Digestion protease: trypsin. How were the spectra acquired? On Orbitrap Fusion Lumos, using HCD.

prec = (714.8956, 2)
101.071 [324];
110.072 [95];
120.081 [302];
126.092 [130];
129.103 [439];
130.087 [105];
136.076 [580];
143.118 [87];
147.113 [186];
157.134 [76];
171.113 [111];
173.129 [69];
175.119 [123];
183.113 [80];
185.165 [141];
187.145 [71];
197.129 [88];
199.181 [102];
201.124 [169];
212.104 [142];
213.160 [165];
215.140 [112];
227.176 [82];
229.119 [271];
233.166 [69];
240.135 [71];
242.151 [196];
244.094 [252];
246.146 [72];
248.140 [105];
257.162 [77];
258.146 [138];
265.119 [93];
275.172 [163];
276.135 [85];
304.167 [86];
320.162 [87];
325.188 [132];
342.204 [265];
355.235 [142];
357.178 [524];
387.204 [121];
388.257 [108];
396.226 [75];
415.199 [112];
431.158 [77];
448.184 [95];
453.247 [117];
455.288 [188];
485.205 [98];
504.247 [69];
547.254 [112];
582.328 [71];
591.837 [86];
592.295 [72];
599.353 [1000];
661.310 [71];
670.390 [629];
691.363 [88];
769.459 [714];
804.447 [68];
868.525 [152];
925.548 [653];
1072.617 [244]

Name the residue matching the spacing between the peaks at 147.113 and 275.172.
The residue mass of glutamine (Q) is 128.059, which matches the gap of 128.059.

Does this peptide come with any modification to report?
No.

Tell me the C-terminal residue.
Lysine, written K.

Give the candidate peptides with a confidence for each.
IDQFGVVAPNIQK (99%)

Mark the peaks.
imm(Q) 101.071, imm(F) 120.081, y1-H2O 129.103, y1-NH3 130.087, int(VA-CO) 143.118, y1 147.113, int(VA) 171.113, a2 201.124, int(PN) 212.104, b2 229.119, int(IQ) 242.151, int(DQ) 244.094, int(QF-CO) 248.140, y2-H2O 257.162, y2-NH3 258.146, y2 275.172, int(QF) 276.135, int(FGV) 304.167, int(PNI) 325.188, b3 357.178, y3 388.257, int(APNI) 396.226, int(DQFG) 448.184, int(PNIQ) 453.247, b4 504.247, y5-NH3 582.328, y5 599.353, y6 670.390, y7 769.459, y8 868.525, y9 925.548, y10 1072.617

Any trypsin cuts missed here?
No site was missed.